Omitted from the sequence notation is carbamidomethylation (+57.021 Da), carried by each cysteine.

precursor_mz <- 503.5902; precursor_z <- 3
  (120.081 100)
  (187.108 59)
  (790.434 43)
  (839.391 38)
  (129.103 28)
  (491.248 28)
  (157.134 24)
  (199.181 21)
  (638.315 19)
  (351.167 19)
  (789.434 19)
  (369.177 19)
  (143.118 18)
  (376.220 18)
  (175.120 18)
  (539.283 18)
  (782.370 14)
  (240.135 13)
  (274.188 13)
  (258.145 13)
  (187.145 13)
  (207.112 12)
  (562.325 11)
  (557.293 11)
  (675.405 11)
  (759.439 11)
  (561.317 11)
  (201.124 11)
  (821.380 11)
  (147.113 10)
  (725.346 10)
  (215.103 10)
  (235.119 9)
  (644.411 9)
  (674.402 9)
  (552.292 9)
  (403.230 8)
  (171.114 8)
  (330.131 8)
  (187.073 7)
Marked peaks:
147.113  y1+
376.220  y3+
491.248  y4+
638.315  y5+
725.346  y6+
782.370  y7+
839.391  y8+
187.073  b2+
557.293  b6+
129.103  y1-H2O+
821.380  y8-H2O+
369.177  b4-H2O+
539.283  b6-H2O+
258.145  a3+
143.118  int(LG-CO)
171.114  int(LG)
201.124  int(VT)
120.081  Imm-F
Best match: EGVTLGLGGSFDTQK (prob. 99%)
PTMs: none | Precursor mass error: -2.0 ppm | Backbone bonds with an ion: 9 of 14 | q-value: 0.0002
Apparently also in the isolation window: DVDLCIIR (2+, m/z 502.27): y1+ 175.120, b2+ 215.103, b3+ 330.131, y4+ 561.317, y5+ 674.402, y6+ 789.434

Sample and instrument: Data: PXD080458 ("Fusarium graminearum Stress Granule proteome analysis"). Source species: Fusarium graminearum. The sample: extract: stress granule-enriched fraction. Digestion: trypsin. Measured on Q Exactive.